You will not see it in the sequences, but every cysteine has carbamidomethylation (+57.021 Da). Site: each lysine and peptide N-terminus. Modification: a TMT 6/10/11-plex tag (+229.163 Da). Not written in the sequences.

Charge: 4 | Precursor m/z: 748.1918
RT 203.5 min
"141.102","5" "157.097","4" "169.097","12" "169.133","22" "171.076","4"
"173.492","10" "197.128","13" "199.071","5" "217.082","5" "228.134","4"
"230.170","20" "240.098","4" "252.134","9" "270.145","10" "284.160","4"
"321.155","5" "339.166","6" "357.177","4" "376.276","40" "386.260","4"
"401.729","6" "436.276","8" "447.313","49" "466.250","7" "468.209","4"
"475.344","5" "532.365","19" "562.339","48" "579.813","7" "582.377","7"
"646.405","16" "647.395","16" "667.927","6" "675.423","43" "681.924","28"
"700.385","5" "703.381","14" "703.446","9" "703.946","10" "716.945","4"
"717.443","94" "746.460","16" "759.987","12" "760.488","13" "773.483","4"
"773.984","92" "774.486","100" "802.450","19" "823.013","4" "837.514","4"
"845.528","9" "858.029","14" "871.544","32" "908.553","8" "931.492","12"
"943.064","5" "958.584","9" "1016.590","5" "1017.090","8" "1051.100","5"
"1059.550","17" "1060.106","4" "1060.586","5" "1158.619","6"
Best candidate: GVAGALRPLVQAALPATSESPVLDAK (confidence 99%)
Modified residues: only the fixed ones; Molecular formula: C128[13C]8H231N33[15N]2O39; Monoisotopic mass: 2988.7378 Da; Explained intensity: 74%
Peak assignments: 376.276 y1, 447.313 y2, 562.339 y3, 675.423 y4, 774.486 y5, 871.544 y6, 436.276 y6++, 958.584 y7, 386.260 b2, 582.377 b10++, 646.405 b11++, 681.924 b12++, 717.443 b13++, 773.984 b14++, 858.029 b16++, 908.553 b17++, 1016.590 b19++, 1060.106 b20++, 837.514 b7-NH3, 943.064 b18-H2O++, 1051.100 b20-H2O++, 141.102 PA-CO internal, 169.097 PA internal, 169.133 PV-CO internal, 197.128 PV internal, 199.071 SE-H2O internal, 217.082 SE internal, 228.134 VQ internal, 252.134 PAT-H2O internal, 270.145 PAT internal, 284.160 SPV internal, 357.177 PATS internal, 230.170 cleaved tag, 1017.090 b19++ isotope

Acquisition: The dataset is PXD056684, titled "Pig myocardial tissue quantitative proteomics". Sample origin: Sus scrofa domesticus. Sample conditions: strain: Large White; material: myocardial tissue. The peptides come from proteins digested with trypsin. Instrument and fragmentation method: Orbitrap Fusion, HCD.